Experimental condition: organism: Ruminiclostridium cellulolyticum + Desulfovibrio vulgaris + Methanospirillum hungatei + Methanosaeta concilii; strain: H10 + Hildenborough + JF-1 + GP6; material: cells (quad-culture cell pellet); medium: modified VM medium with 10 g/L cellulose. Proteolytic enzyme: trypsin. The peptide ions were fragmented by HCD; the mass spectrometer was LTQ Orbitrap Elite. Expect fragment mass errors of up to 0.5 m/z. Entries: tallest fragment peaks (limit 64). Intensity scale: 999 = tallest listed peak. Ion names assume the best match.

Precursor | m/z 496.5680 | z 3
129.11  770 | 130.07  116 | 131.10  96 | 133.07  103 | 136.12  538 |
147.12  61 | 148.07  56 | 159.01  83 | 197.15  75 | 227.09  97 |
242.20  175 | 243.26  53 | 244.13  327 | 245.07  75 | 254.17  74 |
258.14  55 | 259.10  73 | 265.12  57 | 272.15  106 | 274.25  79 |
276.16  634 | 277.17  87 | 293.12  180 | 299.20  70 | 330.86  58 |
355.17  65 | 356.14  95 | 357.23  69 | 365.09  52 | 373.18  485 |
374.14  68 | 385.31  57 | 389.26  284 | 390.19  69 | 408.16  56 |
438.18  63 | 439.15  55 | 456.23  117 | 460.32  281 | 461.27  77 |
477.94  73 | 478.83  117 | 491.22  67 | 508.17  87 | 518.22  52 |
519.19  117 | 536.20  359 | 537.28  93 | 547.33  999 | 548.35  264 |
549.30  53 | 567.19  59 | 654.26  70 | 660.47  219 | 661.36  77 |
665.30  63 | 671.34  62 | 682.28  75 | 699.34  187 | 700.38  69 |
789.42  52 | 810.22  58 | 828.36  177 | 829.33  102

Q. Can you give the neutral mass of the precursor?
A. The m/z less the proton mass (1.00728), all multiplied by 3, is 1486.682 Da.

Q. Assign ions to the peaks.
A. 276.16 = y(2); 389.26 = y(3); 460.32 = y(4); 547.33 = y(5); 660.47 = y(6); 330.86 = y(6)^2; 789.42 = y(7); 244.13 = b(2); 373.18 = b(3); 536.20 = b(4); 699.34 = b(5); 828.36 = b(6); 258.14 = y(2)-18; 227.09 = b(2)-17; 355.17 = b(3)-18; 356.14 = b(3)-17; 518.22 = b(4)-18; 519.19 = b(4)-17; 682.28 = b(5)-17; 136.12 = immonium Y; 374.14 = b(3) isotope; 390.19 = y(3) isotope; 461.27 = y(4) isotope; 537.28 = b(4) isotope; 548.35 = y(5) isotope; 661.36 = y(6) isotope; 700.38 = b(5) isotope; 829.33 = b(6) isotope

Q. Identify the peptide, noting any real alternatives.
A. DQEYYEISAIKE
Est. probability: 0.99
Next best: none

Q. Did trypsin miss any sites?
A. Cleavage did not occur after K11; the total is 1.

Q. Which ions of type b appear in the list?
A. b2, b3, b4, b5 and b6.